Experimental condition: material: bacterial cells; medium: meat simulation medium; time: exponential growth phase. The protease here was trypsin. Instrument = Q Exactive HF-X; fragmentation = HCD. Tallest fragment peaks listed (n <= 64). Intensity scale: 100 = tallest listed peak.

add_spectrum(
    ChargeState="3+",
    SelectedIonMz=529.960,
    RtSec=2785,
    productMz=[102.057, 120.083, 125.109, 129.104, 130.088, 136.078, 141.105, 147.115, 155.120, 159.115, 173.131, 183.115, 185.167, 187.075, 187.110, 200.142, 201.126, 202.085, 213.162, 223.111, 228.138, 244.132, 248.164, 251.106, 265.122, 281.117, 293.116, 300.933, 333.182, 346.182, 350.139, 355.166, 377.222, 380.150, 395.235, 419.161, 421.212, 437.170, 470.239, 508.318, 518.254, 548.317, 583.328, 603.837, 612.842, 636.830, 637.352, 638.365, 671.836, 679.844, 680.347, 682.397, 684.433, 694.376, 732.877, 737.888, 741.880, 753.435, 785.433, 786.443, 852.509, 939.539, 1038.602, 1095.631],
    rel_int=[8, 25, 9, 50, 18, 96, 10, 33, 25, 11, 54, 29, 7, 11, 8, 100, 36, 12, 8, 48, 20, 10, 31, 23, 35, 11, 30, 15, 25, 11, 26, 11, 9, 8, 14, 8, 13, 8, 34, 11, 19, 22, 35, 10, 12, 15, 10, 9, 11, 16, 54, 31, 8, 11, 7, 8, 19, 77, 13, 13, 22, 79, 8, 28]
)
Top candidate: LSYEGVSVAVLHGEK - 99%
PTMs: none
Theoretical neutral mass: 1586.8304 Da
Explained intensity: 66%
Observed mass: 1586.858 Da
Order not shown by the fragments: G13-E14
Identified fragments: 102.057 is imm E | 129.104 is y1-18 | 130.088 is y1-17 | 136.078 is imm Y | 147.115 is y1 | 159.115 is internal VS-28 | 173.131 is a2 | 183.115 is b2-18 | 185.167 is internal VL-28 | 187.075 is internal EG | 187.110 is internal VS | 201.126 is b2 | 213.162 is internal VL | 223.111 is internal SY-28 | 244.132 is internal GVS | 251.106 is internal SY | 265.122 is internal YE-28 | 293.116 is internal YE | 333.182 is y3 | 346.182 is b3-18 | 350.139 is internal YEG | 377.222 is y7^2+ | 380.150 is internal SYE | 437.170 is internal SYEG | 470.239 is y4 | 548.317 is y11^2+ | 583.328 is y5 | 603.837 is y12-18^2+ | 612.842 is y12^2+ | 682.397 is y6 | 694.376 is y13^2+ | 737.888 is y14^2+ | 753.435 is y7 | 852.509 is y8 | 939.539 is y9 | 1038.602 is y10 | 1095.631 is y11